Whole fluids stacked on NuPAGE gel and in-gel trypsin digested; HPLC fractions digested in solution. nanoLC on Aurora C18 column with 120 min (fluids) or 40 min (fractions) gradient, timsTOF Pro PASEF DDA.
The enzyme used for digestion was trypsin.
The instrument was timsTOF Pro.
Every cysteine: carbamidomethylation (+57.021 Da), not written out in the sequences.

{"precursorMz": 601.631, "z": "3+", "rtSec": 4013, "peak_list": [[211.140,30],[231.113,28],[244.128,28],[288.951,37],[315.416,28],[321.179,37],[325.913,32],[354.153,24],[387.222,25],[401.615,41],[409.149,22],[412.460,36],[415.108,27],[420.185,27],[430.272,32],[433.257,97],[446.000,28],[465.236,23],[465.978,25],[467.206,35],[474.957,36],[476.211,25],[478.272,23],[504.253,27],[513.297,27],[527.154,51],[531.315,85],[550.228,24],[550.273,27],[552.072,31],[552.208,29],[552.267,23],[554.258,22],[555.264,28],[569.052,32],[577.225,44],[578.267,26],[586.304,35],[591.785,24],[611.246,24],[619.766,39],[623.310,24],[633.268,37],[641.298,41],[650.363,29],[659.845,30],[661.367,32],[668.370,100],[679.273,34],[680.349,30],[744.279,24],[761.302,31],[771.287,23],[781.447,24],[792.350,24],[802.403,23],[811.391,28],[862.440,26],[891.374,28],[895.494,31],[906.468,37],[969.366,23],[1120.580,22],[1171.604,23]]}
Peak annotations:
321.18 → y3
531.32 → y5
668.37 → y6
781.45 → y7
895.49 → y8
1171.60 → y10
586.30 → y10^2
659.85 → y11^2
761.30 → b7
513.30 → y5-H2O
650.36 → y6-H2O
744.28 → b7-NH3
420.19 → NTGF internal
Likeliest peptide: DPNTGFEFNLHPLSSK, 99%
Mods: none | Calculated monoisotopic mass: 1801.8635 Da | Matched intensity: 24% | Bonds covered: 8 of 15 | Observed mass: 1801.871 Da